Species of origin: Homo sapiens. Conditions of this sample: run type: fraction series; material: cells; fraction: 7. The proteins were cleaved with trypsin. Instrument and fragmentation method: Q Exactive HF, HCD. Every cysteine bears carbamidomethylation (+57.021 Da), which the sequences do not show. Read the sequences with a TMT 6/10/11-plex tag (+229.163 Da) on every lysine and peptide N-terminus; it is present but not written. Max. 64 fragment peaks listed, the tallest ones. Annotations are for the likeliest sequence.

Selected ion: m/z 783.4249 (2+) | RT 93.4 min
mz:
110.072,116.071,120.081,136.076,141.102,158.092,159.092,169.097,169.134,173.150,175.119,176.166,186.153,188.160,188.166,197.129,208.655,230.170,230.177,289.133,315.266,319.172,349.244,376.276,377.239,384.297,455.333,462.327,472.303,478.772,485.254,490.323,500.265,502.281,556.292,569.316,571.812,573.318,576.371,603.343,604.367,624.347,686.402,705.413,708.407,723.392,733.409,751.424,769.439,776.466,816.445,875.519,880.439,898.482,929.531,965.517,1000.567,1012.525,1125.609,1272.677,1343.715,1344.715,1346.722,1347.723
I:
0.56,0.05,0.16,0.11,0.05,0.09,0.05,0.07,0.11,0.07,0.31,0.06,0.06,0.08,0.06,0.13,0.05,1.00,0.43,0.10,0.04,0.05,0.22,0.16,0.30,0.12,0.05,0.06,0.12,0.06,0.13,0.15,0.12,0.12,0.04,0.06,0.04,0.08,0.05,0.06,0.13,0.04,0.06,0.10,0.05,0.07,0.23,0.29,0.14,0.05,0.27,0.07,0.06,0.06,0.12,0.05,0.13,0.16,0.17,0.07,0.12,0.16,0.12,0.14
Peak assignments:
230.170,intact tag
175.119,y1
377.239,b1
751.424,precursor-CH4SO^2+
816.445,b5-CH4SO
733.409,b4
349.244,a1
1125.609,y10-CH4SO
120.081,immonium F
1012.525,y9-CH4SO
490.323,b2
769.439,y7-CH4SO
604.367,b3
1000.567,b7-CH4SO
485.254,y4-NH3
929.531,b6-CH4SO
502.281,y4
289.133,y2-NH3
705.413,a4
158.092,y1-NH3
573.318,y5
898.482,y8-CH4SO
686.402,y6
880.439,b5
462.327,a2
576.371,a3
556.292,y5-NH3
Suggested sequence: FLNEM[Oxidation]IAPVMR, near certain, 99%
Calculated mass: 1564.8308 Da
Error: +2.8 ppm
Cleavages seen: 8 of 10
From protein: Prenylcysteine oxidase 1 (PCYOX1, Q9UHG3)
Protein positions: 212-222